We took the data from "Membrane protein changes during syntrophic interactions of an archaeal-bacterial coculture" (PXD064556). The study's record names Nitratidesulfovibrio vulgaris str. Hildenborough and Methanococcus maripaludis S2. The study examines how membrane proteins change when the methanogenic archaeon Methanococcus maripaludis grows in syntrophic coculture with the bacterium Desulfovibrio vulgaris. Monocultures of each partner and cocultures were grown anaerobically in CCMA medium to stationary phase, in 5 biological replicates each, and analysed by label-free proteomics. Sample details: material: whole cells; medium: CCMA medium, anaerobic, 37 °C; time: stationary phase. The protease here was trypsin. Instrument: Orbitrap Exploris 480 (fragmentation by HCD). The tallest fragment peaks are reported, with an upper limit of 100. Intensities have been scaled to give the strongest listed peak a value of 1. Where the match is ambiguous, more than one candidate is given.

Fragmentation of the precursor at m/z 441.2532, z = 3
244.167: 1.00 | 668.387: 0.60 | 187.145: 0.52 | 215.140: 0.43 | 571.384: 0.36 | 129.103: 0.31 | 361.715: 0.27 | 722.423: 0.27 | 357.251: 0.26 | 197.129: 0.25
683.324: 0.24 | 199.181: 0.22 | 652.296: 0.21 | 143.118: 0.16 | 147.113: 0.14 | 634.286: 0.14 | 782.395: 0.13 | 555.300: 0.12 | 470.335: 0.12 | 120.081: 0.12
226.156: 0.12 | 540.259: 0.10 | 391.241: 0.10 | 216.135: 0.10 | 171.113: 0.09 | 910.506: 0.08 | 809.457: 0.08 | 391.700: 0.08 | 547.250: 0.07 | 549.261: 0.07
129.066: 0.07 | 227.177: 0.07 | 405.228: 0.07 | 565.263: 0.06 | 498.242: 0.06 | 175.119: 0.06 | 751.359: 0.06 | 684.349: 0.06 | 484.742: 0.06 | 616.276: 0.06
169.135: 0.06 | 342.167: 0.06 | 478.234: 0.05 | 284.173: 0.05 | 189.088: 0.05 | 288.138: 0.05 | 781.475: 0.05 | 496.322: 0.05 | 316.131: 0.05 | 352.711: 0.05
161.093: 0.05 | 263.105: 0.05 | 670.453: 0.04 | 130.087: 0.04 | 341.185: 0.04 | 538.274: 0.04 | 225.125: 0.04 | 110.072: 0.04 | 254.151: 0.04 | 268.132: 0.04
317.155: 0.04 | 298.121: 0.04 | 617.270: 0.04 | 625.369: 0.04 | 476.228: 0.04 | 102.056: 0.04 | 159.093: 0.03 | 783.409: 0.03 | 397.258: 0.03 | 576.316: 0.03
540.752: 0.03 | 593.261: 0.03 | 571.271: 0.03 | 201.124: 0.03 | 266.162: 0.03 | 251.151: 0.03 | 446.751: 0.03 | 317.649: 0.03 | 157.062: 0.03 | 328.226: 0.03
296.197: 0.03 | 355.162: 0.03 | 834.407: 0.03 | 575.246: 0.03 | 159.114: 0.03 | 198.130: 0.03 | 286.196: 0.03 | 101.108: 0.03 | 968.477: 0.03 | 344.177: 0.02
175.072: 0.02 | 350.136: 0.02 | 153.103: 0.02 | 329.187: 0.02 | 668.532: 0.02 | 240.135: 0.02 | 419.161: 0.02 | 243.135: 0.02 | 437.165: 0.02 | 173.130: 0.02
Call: SKFDSSVTIIPK
Confidence in the match: near certain, 99%
PTMs: none
Intensity explained: 36%
Bonds covered: 9 of 11
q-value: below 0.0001
Observed mass: 1320.738 Da
Identified fragments: {"101.108": "K immonium", "120.081": "F immonium", "129.103": "y1-H2O", "130.087": "y1-NH3", "147.113": "y1", "216.135": "b2", "226.156": "y2-H2O", "244.167": "y2", "286.196": "y5^2", "317.649": "b6-H2O^2", "328.226": "int TII", "350.136": "int FDS", "357.251": "y3", "437.165": "int FDSS", "470.335": "y4", "478.234": "b4", "547.250": "b5-H2O", "565.263": "b5", "571.384": "y5", "634.286": "b6-H2O", "652.296": "b6", "670.453": "y6", "751.359": "b7", "834.407": "b8-H2O"}
Looks chimeric with: LIEWVGQHADR, charge 3, m/z 441.90; its peaks: y1 175.119, b2 227.177, y4 498.242, y6 683.324, y7 782.395, y8 968.477